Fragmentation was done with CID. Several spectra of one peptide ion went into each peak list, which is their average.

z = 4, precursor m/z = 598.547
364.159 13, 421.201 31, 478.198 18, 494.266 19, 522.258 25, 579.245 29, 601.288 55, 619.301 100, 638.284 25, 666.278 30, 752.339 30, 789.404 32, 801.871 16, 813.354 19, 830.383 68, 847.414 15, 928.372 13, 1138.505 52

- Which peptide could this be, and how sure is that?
  1) KYEPTIGVEVHPLDFSTNC[+57.0215]GK | 99%

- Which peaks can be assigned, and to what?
  * 364.159 = y3
* 421.201 = b3
* 478.198 = y4
* 579.245 = y5
* 601.288 = b5-H2O
* 619.301 = b5
* 638.284 = y11²⁺
* 666.278 = y6
* 752.339 = y13²⁺
* 789.404 = b7
* 801.871 = y14²⁺
* 830.383 = y15²⁺
* 928.372 = y8
* 1138.505 = y10